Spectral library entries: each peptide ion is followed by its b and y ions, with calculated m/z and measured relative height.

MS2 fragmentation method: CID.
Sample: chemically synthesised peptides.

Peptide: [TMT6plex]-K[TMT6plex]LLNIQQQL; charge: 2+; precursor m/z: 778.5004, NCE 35
388.2191 ... 1 <y3>
464.3232 ... 8 <b4++>
516.2776 ... 1 <y4>
520.8652 ... 8 <b5++>
584.8945 ... 19 <b6++>
587.4281 ... 6 <b1>
629.3617 ... 1 <y5>
648.9238 ... 51 <b7++>
700.5121 ... 14 <b2>
712.9531 ... 100 <b8++>
743.4046 ... 3 <y6>
813.5963 ... 7 <b3>
927.6392 ... 8 <b4>
969.5728 ... 2 <y8>
1040.7233 ... 13 <b5>
1168.7819 ... 13 <b6>
1296.8403 ... 7 <b7>

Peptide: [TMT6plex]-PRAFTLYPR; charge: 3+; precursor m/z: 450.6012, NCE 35
175.1190 ... 14 <y1>
242.1657 ... 21 <b2++>
272.1717 ... 19 <y2>
274.6632 ... 1 <y4++>
277.6842 ... 7 <b3++>
325.1870 ... 1 <y5++>
351.2184 ... 7 <b4++>
398.7213 ... 4 <y6++>
401.7423 ... 21 <b5++>
434.2398 ... 6 <y7++>
435.2350 ... 54 <y3>
458.2843 ... 38 <b6++>
512.2903 ... 1 <y8++>
539.8160 ... 100 <b7++>
548.3191 ... 44 <y4>
554.3612 ... 1 <b3>
588.3423 ... 25 <b8++>
649.3668 ... 28 <y5>
701.4296 ... 1 <b4>
796.4352 ... 8 <y6>
802.4773 ... 4 <b5>
867.4723 ... 8 <y7>
915.5613 ... 14 <b6>
1078.6246 ... 3 <b7>

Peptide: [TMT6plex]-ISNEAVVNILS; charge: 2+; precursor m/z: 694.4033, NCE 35
446.2609 ... 27 <y4>
545.3293 ... 27 <y5>
644.3978 ... 18 <y6>
673.3718 ... 9 <b4>
744.4089 ... 27 <b5>
843.4774 ... 100 <b6>
844.4775 ... 36 <y8>
942.5458 ... 91 <b7>
1056.5887 ... 45 <b8>
1169.6727 ... 27 <b9>